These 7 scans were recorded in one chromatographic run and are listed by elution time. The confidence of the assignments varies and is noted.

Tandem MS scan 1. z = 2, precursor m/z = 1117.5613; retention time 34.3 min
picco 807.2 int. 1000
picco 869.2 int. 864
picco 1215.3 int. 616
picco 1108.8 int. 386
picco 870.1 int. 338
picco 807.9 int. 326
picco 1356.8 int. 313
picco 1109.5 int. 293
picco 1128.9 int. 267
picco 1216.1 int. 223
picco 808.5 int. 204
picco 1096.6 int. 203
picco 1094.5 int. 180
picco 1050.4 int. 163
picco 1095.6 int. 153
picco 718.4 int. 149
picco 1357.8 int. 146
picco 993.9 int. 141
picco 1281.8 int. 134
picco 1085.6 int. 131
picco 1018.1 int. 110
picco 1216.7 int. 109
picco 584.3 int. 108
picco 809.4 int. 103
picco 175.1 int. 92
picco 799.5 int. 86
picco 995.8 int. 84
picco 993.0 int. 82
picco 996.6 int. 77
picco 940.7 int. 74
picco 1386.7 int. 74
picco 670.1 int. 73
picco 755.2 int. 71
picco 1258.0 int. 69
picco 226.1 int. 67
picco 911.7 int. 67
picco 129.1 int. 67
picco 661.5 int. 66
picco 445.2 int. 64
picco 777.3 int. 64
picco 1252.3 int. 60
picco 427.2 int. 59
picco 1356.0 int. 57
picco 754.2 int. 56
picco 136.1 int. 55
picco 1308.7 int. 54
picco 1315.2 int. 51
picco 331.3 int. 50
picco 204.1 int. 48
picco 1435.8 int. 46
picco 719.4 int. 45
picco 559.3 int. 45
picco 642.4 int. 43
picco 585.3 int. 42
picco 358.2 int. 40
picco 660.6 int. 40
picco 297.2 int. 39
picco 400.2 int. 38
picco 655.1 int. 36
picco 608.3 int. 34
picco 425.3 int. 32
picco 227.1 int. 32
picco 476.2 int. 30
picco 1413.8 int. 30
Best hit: RSVGVGNEPVGELPEESPQ[Deamidated]PR (outside chance)
Observed mass: 2233.108 Da
Peak labels: 129.1 a1, 175.1 y1, 226.1 b2-H2O, 400.2 b4, 642.4 a7, 718.4 y13++, 799.5 b8, 869.2 b17++, 940.7 y8, 995.8 b10 or y19++, 1108.8 precursor-H2O++, 1435.8 y13

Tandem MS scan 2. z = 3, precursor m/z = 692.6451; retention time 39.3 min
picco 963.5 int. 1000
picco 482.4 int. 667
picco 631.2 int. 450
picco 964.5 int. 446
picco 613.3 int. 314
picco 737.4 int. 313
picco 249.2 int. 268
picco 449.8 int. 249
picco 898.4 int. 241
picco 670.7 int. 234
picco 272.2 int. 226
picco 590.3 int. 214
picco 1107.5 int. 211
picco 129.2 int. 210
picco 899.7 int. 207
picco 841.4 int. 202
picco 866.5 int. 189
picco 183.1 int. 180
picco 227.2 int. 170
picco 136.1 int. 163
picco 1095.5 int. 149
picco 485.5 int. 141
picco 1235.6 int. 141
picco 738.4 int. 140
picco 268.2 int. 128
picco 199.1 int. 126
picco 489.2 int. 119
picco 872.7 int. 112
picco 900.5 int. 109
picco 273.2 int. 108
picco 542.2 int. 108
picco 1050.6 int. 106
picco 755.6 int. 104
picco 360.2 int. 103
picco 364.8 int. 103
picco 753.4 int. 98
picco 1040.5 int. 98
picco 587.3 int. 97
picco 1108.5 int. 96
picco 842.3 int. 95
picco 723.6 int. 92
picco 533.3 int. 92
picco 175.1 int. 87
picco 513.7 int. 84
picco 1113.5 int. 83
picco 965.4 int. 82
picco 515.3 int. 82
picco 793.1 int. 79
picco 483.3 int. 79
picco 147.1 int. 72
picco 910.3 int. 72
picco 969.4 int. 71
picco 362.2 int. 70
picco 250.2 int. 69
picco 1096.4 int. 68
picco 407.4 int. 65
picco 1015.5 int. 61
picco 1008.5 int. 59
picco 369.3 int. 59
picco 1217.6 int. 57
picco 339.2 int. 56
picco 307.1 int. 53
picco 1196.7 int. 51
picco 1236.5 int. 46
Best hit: HGS[Phospho]PTAPIGAGSPEFTEQGR (secure)
From protein: Pleckstrin homology domain-containing family A member 7 (Plekha7, Q3UIL6)
Observed mass: 2074.913 Da
Peak labels: 175.1 y1, 360.2 y3, 362.2 b3, 364.8 b7++, 369.3 y6++, 449.8 b9++, 482.4 y8++, 485.5 b10++, 489.2 y4, 513.7 b11++, 533.3 b6-H3PO4, 542.2 b5-H2O, 590.3 y5, 613.3 b6-H2O, 631.2 b6, 670.7 b14++, 723.6 y14++, 737.4 y6, 738.4 y6 13C, 841.4 b8, 842.3 b8 13C, 866.5 y7, 898.4 b9, 963.5 y8, 964.5 y8 13C, 969.4 b10, 1008.5 b11-H2O, 1015.5 b12-H3PO4, 1050.6 y9, 1095.5 b12-H2O, 1096.4 b12-H2O 13C, 1107.5 y10, 1108.5 y10 13C, 1113.5 b12, 1217.6 y12-H2O, 1235.6 y12, 1236.5 y12 13C

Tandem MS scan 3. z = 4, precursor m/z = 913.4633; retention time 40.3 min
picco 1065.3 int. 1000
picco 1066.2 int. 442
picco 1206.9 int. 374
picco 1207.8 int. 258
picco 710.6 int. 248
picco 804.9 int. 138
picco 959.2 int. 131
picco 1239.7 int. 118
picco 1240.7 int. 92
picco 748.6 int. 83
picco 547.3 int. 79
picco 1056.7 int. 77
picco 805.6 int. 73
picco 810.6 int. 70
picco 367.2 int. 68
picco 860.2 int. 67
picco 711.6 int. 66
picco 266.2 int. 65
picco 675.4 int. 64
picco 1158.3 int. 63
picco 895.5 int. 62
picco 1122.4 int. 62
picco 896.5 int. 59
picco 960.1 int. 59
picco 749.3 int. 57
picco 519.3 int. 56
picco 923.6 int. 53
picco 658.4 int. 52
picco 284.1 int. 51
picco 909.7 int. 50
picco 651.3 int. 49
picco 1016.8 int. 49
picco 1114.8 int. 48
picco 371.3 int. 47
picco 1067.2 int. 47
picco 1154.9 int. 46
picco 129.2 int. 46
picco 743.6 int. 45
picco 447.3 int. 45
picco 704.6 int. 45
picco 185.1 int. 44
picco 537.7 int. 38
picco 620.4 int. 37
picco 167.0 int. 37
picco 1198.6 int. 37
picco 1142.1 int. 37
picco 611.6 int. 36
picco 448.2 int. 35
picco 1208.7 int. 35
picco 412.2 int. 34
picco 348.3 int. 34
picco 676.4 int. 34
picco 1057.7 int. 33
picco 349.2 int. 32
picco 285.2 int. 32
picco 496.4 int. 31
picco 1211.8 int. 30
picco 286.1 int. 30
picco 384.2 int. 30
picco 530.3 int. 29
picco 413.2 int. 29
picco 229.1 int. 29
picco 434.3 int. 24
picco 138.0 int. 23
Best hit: LN[Deamidated]GIAKGPGLSTEPSVPDAQVSTRPSQSAGNADVNSK (probable)
From protein: 28S rRNA (cytosine-C(5))-methyltransferase (Nop2, Q922K7)
Observed mass: 3649.824 Da
Peak labels: 229.1 b2, 348.3 y3, 447.3 y4, 710.6 y21+++, 804.9 y24+++, 923.6 y18++, 959.2 y19++, 1065.3 y21++, 1114.8 y22++, 1158.3 y23++, 1206.9 y24++, 1239.7 b13, 1240.7 b13 13C

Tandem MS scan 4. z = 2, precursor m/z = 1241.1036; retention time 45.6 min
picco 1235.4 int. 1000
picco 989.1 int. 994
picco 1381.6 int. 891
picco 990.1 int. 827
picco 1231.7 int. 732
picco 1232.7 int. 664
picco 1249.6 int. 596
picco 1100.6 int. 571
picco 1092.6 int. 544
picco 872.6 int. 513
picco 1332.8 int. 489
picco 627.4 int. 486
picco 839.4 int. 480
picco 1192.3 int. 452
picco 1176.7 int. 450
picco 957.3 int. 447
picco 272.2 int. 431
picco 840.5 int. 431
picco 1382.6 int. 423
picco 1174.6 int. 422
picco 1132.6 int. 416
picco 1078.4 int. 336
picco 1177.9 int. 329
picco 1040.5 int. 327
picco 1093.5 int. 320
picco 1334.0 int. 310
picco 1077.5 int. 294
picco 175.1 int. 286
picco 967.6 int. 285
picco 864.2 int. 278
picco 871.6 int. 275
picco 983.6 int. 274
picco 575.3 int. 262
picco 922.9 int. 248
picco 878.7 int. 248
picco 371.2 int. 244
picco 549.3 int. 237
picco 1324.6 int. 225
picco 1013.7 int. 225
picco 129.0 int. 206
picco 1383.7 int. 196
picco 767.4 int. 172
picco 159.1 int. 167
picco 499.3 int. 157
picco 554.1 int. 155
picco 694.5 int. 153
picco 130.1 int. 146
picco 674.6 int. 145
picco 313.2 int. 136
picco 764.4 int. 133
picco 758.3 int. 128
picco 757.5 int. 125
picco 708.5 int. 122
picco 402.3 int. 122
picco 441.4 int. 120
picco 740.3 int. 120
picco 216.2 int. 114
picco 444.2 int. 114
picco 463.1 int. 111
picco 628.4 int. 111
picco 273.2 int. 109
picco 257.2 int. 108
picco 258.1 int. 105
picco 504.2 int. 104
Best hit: SGAWFYNSGSNTLQQPDQKVPR isolated at M+1 (probable)
Observed mass: 2480.193 Da (M+1 peak)
Peak labels: 159.1 imm. W, 175.1 y1, 216.2 b3, 272.2 y2, 371.2 y3, 402.3 b4, 499.3 y4, 549.3 b5, 627.4 y5, 628.4 y5 13C, 694.5 b6-H2O, 839.4 y7, 967.6 y8, 1077.5 y9-H2O, 1231.7 precursor-H2O++

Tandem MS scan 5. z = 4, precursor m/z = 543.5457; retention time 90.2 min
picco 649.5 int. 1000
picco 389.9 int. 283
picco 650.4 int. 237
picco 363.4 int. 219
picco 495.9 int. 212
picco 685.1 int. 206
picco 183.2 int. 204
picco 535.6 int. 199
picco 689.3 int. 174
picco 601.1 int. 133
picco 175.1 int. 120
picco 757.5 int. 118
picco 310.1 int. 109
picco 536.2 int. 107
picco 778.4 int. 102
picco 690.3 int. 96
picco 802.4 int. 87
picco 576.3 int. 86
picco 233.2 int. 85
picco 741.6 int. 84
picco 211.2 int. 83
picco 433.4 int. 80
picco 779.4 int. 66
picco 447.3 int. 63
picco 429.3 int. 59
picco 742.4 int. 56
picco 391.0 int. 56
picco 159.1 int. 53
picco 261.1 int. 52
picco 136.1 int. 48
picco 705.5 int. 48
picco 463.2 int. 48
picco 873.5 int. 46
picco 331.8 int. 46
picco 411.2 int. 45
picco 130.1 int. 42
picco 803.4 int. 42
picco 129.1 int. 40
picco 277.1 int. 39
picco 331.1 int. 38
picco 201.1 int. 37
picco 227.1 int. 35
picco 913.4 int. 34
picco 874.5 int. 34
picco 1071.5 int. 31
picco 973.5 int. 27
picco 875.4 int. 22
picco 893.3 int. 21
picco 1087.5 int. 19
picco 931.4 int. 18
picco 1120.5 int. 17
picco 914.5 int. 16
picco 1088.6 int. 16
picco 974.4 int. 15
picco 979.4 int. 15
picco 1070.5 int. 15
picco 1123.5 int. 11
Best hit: LFEWLLAPLPPDHFYRR isolated at M+1 (secure)
From protein: Ribosomal oxygenase 1 (Riox1, Q9JJF3)
Observed mass: 2170.154 Da (M+1 peak)
Peak labels: 136.1 imm. Y, 159.1 imm. W, 175.1 y1, 233.2 a2, 261.1 b2, 331.1 y2, 363.4 y8+++, 389.9 y5++, 433.4 y10+++, 447.3 y6++, 495.9 y7++, 576.3 b4, 601.1 y9++, 649.5 y10++, 685.1 y11++, 689.3 b5, 690.3 b5 13C, 741.6 y12++, 778.4 y5, 779.4 y5 13C, 802.4 b6, 803.4 b6 13C, 873.5 b7, 973.5 y7-NH3, 974.4 y7-NH3 13C, 1087.5 y8, 1088.6 y8 13C

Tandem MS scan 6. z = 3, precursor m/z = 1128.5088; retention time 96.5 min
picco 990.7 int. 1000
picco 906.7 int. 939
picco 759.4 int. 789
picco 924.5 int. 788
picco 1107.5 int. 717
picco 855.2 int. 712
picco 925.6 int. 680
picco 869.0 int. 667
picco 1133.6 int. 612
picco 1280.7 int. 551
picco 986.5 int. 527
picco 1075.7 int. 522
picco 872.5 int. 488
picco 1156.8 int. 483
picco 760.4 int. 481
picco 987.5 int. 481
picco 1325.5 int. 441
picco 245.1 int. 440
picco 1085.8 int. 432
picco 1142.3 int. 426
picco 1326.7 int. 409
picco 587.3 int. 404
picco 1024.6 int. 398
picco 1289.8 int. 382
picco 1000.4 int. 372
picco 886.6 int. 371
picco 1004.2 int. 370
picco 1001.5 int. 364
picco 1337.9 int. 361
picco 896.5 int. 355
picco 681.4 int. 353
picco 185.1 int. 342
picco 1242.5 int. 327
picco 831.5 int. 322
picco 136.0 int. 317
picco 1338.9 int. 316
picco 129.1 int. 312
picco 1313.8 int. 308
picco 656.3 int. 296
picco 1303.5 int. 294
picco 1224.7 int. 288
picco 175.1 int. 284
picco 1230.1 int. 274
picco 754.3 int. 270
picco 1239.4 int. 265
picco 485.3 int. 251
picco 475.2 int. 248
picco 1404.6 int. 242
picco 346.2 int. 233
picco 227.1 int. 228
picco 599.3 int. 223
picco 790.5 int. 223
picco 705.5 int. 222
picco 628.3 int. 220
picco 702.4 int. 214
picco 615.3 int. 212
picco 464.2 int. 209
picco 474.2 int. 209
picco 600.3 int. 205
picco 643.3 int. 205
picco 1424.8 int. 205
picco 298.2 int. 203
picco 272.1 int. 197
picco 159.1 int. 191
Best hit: DGAGSPLRTS[Phospho]PPSTPSSPDDTFFNLGDLQNGR (uncertain); alternatively DGAGS[Phospho]PLRTSPPSTPSSPDDTFFNLGDLQNGR (outside chance); alternatively DGAGSPLRT[Phospho]SPPSTPSSPDDTFFNLGDLQNGR (outside chance)
From protein: DENN domain-containing protein 2A (Dennd2a, Q8C4S8)
Observed mass: 3382.505 Da
Peak labels for the leading candidate: 175.1 y1, 227.1 b3-NH3, 346.2 y3, 474.2 y4, 485.3 b6, 587.3 y5, 702.4 y6, 754.3 b8, 759.4 y7, 760.4 y7 13C, 872.5 y8, 924.5 b10-H3PO4, 986.5 y9, 990.7 y18++, 1133.6 y10, 1280.7 y11, 1303.5 b13, 1404.6 b14

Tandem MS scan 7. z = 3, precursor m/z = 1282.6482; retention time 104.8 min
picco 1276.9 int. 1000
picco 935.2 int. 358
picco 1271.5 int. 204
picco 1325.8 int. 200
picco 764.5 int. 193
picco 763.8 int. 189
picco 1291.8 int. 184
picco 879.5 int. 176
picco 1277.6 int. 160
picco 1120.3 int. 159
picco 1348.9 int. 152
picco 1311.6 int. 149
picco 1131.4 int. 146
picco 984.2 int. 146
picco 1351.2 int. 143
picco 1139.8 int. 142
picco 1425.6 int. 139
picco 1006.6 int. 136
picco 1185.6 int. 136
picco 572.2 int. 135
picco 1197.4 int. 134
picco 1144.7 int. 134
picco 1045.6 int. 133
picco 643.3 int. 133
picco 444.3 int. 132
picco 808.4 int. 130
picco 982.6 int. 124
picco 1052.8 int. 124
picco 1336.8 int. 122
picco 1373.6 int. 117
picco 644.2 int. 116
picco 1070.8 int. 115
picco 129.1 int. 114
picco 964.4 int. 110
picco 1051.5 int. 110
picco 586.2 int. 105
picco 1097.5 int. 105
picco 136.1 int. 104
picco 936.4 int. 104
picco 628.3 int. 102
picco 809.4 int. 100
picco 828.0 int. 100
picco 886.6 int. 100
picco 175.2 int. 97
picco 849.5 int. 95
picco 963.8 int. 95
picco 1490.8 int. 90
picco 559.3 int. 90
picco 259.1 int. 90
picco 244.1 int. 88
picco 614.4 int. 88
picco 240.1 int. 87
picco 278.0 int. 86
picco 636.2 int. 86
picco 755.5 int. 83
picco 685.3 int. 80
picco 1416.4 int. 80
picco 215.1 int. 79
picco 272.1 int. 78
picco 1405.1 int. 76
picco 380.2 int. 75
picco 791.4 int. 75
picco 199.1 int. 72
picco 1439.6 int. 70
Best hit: KLN[Deamidated]GPNQLMSLQQFVYDVQDQLNPLASEDDLRR (uncertain); alternatively KLNGPNQLMSLQQFVYDVQDQLNPLASEDDLRR isolated at M+1 (outside chance); alternatively KLNGPN[Deamidated]QLMSLQQFVYDVQDQLNPLASEDDLRR (outside chance); alternatively KLNGPNQ[Deamidated]LMSLQQFVYDVQDQLNPLASEDDLRR (outside chance)
From protein: Death-associated protein kinase 1 (Dapk1, Q80YE7)
Observed mass: 3844.923 Da
Peak labels for the leading candidate: 136.1 imm. Y, 175.2 y1, 444.3 y3, 559.3 y4, 849.5 b8-NH3, 935.2 y16++, 1197.4 y20++ or b11, 1276.9 precursor-H2O+++, 1325.8 b12, 1416.4 y24-H2O++, 1425.6 y24++ or a13, 1490.8 y25++

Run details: This sample is of Mus musculus origin. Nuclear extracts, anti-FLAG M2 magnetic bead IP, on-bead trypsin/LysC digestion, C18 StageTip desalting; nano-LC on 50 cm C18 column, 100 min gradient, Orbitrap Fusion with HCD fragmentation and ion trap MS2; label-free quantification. Sample conditions: strain: TX1072 female embryonic stem cell line or derived clone; material: embryonic stem cell nuclear extract; extract: anti-FLAG immunoprecipitation, on-bead digest. The digest was prepared with trypsin. Acquisition: HCD on Orbitrap Fusion. Expect fragment mass errors of up to 0.5 m/z.